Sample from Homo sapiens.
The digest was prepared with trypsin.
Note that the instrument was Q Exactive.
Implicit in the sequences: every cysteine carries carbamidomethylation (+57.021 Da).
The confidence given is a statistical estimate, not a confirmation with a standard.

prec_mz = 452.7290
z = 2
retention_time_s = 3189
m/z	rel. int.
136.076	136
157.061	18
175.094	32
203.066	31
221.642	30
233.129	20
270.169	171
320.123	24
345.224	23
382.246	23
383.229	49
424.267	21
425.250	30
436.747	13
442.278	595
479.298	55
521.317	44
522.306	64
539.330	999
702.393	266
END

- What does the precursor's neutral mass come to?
  903.443 Da; that is (m/z − 1.00728) times 2.

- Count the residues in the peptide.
  8 residues long.

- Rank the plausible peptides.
  * SDYPPLGR - 0.99

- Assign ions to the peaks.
  136.08 → immonium Y
203.07 → b2
221.64 → y4^2+
270.17 → y5^2+
345.22 → y3
424.27 → y4-H2O
425.25 → y4-NH3
442.28 → y4
522.31 → y5-NH3
539.33 → y5
702.39 → y6